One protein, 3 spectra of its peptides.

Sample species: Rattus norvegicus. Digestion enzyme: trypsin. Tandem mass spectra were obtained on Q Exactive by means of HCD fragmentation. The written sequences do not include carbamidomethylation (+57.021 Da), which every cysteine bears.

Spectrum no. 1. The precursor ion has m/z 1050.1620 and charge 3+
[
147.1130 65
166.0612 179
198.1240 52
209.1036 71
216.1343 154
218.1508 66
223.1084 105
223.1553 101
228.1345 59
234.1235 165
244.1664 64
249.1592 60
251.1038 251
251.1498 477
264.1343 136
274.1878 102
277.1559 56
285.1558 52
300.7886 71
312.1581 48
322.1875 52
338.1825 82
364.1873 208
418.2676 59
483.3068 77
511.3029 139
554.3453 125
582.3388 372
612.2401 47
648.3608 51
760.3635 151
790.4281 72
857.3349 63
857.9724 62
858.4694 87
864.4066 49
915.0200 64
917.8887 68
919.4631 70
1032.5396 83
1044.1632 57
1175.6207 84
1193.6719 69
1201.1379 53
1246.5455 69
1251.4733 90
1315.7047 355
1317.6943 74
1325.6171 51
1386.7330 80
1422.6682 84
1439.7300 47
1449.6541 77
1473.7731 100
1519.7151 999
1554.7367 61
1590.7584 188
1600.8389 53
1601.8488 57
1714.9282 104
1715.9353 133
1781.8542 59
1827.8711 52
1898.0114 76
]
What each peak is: 147.1130 (y1), 218.1508 (y2), 223.1553 (a2), 251.1498 (b2), 338.1825 (b3), 418.2676 (y4), 648.3608 (y6), 790.4281 (y8), 857.3349 (b7), 919.4631 (y9), 1032.5396 (y10), 1044.1632 (p-H2O^3+), 1251.4733 (b10), 1315.7047 (y13), 1386.7330 (y14), 1449.6541 (y27^2+), 1473.7731 (y15), 1898.0114 (y19)
Interpretation: IHSM(+15.99)CPDCPHPVDLSAPSVLEAATESLAK
ID confidence: very high

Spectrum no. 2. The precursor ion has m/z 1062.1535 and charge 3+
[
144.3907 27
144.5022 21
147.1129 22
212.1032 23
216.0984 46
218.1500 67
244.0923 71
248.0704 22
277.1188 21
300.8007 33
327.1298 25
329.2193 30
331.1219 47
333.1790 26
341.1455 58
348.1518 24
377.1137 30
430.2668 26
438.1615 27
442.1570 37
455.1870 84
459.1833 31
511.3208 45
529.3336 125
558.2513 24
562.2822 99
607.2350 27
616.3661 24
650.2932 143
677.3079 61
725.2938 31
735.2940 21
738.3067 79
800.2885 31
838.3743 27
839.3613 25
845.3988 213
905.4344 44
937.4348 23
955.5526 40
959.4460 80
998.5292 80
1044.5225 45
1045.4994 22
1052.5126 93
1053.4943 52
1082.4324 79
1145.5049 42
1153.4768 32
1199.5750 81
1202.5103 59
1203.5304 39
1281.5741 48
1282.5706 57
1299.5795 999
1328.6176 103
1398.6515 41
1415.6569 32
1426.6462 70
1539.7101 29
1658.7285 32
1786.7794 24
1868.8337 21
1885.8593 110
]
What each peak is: 147.1129 (y1), 212.1032 (int. NP), 216.0984 (int. SQ), 218.1500 (y2), 244.0923 (int. QD), 248.0704 (int. SC), 277.1188 (int. EF), 329.2193 (b3), 331.1219 (int. SQD), 333.1790 (y3), 341.1455 (int. ENP), 377.1137 (int. SCE), 430.2668 (b4), 455.1870 (int. PGGEN), 459.1833 (int. SQDQ), 511.3208 (b5-H2O), 529.3336 (b5), 562.2822 (y5), 616.3661 (b6), 650.2932 (y13^2+), 677.3079 (y6), 845.3988 (y8), 905.4344 (b8), 959.4460 (y9), 1052.5126 (b9), 1145.5049 (y11), 1199.5750 (b10), 1281.5741 (y13-H2O), 1282.5706 (y13-H2O iso1), 1299.5795 (y13), 1328.6176 (b11), 1398.6515 (y14), 1415.6569 (b12), 1426.6462 (b26^2+), 1658.7285 (b14), 1786.7794 (b15), 1868.8337 (b16-NH3), 1885.8593 (b16)
Interpretation: KTVTVSCEFFESQDQVPGGENPADTQDAK
ID confidence: very high

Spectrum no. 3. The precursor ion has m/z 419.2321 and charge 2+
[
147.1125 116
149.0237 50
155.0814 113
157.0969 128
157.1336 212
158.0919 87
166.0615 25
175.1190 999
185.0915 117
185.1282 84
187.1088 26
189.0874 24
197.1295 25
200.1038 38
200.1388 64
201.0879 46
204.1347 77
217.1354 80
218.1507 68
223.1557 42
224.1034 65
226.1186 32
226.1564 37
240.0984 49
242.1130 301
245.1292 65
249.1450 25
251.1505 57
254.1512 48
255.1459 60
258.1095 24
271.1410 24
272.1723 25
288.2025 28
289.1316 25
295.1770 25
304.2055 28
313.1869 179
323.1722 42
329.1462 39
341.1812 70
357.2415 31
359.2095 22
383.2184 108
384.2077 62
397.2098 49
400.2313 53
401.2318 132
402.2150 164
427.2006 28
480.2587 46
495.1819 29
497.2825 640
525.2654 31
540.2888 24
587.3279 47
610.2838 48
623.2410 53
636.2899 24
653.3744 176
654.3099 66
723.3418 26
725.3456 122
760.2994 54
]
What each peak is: 155.0814 (int. PG), 157.0969 (a2), 158.0919 (y1-NH3), 175.1190 (y1), 185.0915 (b2), 197.1295 (int. VP), 224.1034 (b3-H2O), 226.1186 (int. PQ), 242.1130 (b3), 249.1450 (y4^2+), 254.1512 (int. PGV), 313.1869 (a4), 323.1722 (b4-H2O), 341.1812 (b4), 400.2313 (y3), 480.2587 (y4-NH3), 497.2825 (y4), 653.3744 (y6)
Interpretation: SPGVPPQR
ID confidence: very high

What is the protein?
Fetuin-B (Fetub, Q9QX79).

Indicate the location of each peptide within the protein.
IHSMCPDCPHPVDLSAPSVLEAATESLAK (150-178), SPGVPPQR (244-251), KTVTVSCEFFESQDQVPGGENPADTQDAK (254-282).

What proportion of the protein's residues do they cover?
They account for 66 of the protein's 378 residues (17%).